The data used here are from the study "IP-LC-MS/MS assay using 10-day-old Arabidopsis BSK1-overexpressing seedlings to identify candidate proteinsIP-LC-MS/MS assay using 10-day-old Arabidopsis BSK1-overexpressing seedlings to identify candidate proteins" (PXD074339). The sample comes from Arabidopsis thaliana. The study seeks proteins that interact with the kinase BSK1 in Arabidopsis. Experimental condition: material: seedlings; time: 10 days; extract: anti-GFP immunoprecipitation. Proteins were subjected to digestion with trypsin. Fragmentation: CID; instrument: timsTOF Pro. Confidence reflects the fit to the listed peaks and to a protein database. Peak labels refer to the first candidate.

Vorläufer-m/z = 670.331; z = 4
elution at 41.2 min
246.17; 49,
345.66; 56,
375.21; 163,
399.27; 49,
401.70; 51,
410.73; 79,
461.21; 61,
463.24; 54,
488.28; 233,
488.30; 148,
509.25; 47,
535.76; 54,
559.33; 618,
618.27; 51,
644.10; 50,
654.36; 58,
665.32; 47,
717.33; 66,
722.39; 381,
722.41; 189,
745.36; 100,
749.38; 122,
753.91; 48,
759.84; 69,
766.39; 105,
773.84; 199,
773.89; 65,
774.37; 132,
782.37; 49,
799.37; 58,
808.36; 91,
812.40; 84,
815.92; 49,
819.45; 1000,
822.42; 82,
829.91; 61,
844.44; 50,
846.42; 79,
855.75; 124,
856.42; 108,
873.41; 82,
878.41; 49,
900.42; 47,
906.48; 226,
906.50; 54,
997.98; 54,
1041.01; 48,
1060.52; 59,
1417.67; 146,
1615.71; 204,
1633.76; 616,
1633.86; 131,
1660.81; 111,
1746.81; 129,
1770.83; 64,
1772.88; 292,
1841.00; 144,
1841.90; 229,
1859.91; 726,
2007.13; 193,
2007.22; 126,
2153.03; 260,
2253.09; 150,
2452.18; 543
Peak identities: {"y7": 819.45, "b17": 1859.91, "y5": 559.33, "y22": 2452.18, "y6": 722.39, "b16": 1772.88, "y19": 2153.03, "b17-H2O": 1841.90, "y8": 906.48, "y3": 375.21, "y4": 488.30, "y23+++": 855.75, "b15++": 822.42, "y15": 1770.83, "int(FESP)": 461.21, "b19++": 1060.52, "y17++": 997.98, "y9-H2O++": 509.25}
Putative peptide: LLAEVASSHSRDTEFESPYALEAR
Confidence in the match: 90%
Molecular formula: C116H180N32O41 | Theoretical neutral mass: 2677.2984 Da | Explained intensity: 51% | Bonds covered: 12 of 23 | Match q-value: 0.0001 | Residues the ladder does not order: A3-V5, A6-S7, S8-H9, S10-F15, E22-R24